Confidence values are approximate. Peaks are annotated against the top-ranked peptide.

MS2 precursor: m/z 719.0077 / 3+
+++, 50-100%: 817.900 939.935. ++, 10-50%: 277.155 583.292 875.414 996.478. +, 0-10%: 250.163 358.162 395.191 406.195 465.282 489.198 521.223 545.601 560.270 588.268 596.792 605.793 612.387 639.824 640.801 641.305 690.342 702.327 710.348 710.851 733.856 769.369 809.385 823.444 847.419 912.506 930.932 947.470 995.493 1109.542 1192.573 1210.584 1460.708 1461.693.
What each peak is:
| m/z | ion |
|---|---|
| 277.155 | b_2+ |
| 358.162 | int LED |
| 406.195 | b_3+ |
| 521.223 | b_4+ |
| 583.292 | y_9++ |
| 640.801 | y_10++ |
| 641.305 | y_10++ isotope |
| 690.342 | y_11++ |
| 733.856 | y_12++ |
| 769.369 | y_13++ |
| 809.385 | y_14-NH3++ |
| 817.900 | y_14++ |
| 847.419 | a_8+ |
| 875.414 | b_8+ |
| 930.932 | y_16-H2O++ |
| 939.935 | y_16++ |
| 996.478 | y_17++ |
Interpretation: YLEDPASVDASWREVFDR
Certainty: 99%
Modified residues: none
Elemental formula: C96H139N25O32
Error: -0.2 ppm
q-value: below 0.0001
From protein: oxoglutarate dehydrogenase (succinyl-transferring) (sucA, Q1CZK3)
Position in protein: 24-41
Taxon: Myxococcus xanthus
Order not fixed by the main ion series: A10-R18

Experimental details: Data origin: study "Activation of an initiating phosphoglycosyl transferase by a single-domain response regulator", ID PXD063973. Sample species: Myxococcus xanthus DK 1622. Cells grown exponentially in 1% CTT broth; whole-cell SLS lysis, trypsin digest and DIA, or biotin labelling, streptavidin pull-down and on-bead digest with DDA; nanoLC C18, Orbitrap Exploris 480, HCD. Experimental condition: strain: DK1622 background; material: cells. Protein digestion was performed with trypsin. Peptides were fragmented with HCD and the spectra were recorded on Orbitrap Exploris 480.